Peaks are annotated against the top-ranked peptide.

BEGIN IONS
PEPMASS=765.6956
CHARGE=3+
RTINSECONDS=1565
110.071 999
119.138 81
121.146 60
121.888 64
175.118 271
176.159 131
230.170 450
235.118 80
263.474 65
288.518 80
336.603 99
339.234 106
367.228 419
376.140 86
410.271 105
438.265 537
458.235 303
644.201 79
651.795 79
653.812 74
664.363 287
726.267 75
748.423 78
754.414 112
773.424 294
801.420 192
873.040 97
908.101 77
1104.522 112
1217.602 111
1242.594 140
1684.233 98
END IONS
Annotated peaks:
ion	m/z
y1	175.118
y4	458.235
b1	367.228
b2	438.265
b4	664.363
b5	801.420
a1	339.234
a2	410.271
a5	773.424
int(HP)	235.118
imm(H)	110.071
whole tag	230.170
Candidate sequences:
  [TMT6plex]-HAPEHHPGHGDRLS[Phospho]PGER | highly likely
Elemental formula: C91[13C]4H145N33[15N]O31P
Theoretical neutral mass: 2294.0657 Da
Precursor error: -0.3 ppm
Bond coverage: 6 of 17
Protein match: Ubiquitin carboxyl-terminal hydrolase 42 (USP42, Q9H9J4)
Residues: 994-1011
Organism: Homo sapiens
Order taken from the database: P3-E4, H6-S14, P15-E17

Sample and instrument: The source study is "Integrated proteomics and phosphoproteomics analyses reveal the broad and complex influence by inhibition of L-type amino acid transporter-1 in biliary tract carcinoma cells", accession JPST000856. The sample originates from Homo sapiens. Proteins were proteolysed with trypsin. The mass spectrometer was Q Exactive.